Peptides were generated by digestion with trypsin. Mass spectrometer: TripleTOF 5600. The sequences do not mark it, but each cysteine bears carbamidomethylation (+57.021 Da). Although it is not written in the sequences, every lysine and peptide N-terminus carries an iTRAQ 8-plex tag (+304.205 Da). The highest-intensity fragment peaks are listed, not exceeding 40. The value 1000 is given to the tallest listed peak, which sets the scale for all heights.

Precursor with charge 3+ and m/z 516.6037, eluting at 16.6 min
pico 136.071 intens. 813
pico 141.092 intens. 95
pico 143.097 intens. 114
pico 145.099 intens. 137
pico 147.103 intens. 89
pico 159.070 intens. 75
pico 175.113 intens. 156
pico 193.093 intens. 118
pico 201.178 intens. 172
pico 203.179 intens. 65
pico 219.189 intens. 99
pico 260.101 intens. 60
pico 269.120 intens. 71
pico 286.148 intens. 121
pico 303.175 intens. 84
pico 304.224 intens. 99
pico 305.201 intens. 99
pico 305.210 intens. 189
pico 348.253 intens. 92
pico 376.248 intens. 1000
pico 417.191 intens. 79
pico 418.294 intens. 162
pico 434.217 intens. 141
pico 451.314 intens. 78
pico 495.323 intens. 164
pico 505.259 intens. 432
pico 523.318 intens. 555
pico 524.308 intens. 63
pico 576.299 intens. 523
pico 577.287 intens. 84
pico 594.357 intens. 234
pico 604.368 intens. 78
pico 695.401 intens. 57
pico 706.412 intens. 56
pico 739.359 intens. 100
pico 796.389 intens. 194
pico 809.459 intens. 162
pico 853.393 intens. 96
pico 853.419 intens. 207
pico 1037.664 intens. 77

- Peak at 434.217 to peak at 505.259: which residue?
  Spacing 71.042 -> alanine (A), residue mass 71.037.

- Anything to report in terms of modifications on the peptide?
  No, there is none to report.

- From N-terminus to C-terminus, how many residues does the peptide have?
  12 residues long.

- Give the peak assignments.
  303.175 -> y2 | 434.217 -> y3 | 505.259 -> y4 | 576.299 -> y5 | 739.359 -> y6 | 796.389 -> y7 | 853.393 -> y8 | 376.248 -> b1 | 523.318 -> b2 | 594.357 -> b3 | 695.401 -> b4 | 809.459 -> b6 | 286.148 -> y2-NH3 | 417.191 -> y3-NH3 | 348.253 -> a1 | 495.323 -> a2

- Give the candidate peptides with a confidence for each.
  AFATGGYAAMQR (99%)

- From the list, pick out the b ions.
  b1, b2, b3, b4 and b6.